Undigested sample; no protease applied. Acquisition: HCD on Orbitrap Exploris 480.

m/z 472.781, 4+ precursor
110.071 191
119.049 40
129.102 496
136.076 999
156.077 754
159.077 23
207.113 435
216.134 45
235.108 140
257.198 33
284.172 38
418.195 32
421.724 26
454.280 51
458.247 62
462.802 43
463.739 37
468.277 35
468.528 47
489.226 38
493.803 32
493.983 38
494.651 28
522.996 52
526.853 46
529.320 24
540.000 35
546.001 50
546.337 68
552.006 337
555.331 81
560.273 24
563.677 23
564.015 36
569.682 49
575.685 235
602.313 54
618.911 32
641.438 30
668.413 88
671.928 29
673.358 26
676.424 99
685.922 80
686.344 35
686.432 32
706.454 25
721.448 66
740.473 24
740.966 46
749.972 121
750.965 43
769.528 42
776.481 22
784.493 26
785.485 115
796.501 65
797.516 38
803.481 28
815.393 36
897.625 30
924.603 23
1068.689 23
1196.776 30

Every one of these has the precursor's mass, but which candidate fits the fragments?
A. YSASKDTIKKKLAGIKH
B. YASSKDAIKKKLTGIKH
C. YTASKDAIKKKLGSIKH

B
b and y ions with a match: 9 for A, 17 for B and 3 for C.

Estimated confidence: 99%
Peak annotations: imm Y 136.08, y1 156.08, a2 207.11, y15+++ 552.01, y16+++ 575.69, imm H 110.07, b2 235.11, y12++ 676.42, y6 668.41, y5 555.33, y7 796.50, y14+++ 523.00, y4 454.28, prec-NH3++++ 468.53, y9++ 526.85, internal-SK 216.13, y8++ 462.80, y2 284.17, y13+++ 493.98, prec-H2O++++ 468.28, internal-KK 257.20, y11++ 618.91, internal-SSKD 418.20, y13++ 740.47, y8 924.60, internal-AS 159.08